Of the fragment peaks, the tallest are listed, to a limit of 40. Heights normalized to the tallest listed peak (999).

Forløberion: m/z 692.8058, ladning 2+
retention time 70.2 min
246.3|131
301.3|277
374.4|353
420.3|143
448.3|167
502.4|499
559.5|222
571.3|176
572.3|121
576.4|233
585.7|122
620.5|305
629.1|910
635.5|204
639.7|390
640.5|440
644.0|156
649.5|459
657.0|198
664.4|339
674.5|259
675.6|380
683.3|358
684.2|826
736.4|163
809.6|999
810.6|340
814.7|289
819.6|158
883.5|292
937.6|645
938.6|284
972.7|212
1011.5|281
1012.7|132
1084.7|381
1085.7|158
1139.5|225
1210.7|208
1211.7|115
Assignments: 246.3 y2, 374.4 y3, 502.4 y4, 649.5 y5, 809.6 y6, 937.6 y7, 1084.7 y8, 629.1 y9^2, 664.4 y10^2, 301.3 b3, 448.3 b4, 576.4 b5, 736.4 b6, 883.5 b7, 1011.5 b8, 1139.5 b9, 1210.7 b10, 420.3 a4, 684.2 p-18^2, 810.6 y6 iso1, 938.6 y7 iso1, 1012.7 b8 iso1, 1085.7 y8 iso1, 1211.7 b10 iso1
Best hit: GAD[Carbamidomethyl]FQC[Carbamidomethyl]FQQAR
Confidence: moderate
Also possible: [Carbamidomethyl]-GADFQC[Carbamidomethyl]FQQAR [very low]
Protein match: Collagen alpha-1(XVIII) chain (COL18A1, P39060) | Residues: 1599-1609

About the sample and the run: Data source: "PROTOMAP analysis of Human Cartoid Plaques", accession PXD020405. Sample origin: Homo sapiens. Sample conditions: material: carotid atherosclerotic plaque tissue; clinical group: carotid atherosclerosis; method: SDS-PAGE in-gel tryptic digest, label-free LC-MS/MS; fraction: gel band 1. The enzyme used for digestion was trypsin. Fragmentation: CID. MS2 resolution: low (0.5 m/z tolerance).